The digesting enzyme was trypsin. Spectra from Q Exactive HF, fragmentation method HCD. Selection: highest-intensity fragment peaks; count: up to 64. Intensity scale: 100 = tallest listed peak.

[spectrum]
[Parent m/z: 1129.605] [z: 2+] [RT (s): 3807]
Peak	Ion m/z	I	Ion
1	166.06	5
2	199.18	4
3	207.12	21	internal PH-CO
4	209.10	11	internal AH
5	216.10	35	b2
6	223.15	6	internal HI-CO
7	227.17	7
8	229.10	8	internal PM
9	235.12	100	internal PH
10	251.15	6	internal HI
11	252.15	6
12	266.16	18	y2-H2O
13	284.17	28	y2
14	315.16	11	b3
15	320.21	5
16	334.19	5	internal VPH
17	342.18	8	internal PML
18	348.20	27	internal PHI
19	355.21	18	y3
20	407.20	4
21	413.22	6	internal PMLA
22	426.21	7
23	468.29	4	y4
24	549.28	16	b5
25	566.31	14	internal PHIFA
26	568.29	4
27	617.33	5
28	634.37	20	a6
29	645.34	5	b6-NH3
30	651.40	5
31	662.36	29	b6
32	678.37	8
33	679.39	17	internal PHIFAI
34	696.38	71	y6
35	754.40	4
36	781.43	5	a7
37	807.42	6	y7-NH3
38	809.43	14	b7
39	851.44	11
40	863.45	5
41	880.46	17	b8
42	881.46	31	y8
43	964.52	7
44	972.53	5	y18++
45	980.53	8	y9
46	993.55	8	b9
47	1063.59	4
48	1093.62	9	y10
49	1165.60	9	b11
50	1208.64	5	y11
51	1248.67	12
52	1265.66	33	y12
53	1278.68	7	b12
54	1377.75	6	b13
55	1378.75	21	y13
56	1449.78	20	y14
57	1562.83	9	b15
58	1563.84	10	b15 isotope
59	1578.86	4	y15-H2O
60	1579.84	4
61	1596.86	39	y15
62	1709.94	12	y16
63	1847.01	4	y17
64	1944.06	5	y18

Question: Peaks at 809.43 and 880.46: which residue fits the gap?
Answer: Subtraction gives 71.03, which matches the residue mass of alanine (A) (71.04).

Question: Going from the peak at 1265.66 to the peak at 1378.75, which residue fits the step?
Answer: A difference of 113.09 is observed; it matches leucine or isoleucine (L/I), residue mass 113.08.

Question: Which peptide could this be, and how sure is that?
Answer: TNVPHIFAIGDIVGQPMLAHK
Confidence: high, 99%

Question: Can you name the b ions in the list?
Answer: b2, b3, b5, b6, b7, b8, b9, b11, b12, b13 and b15.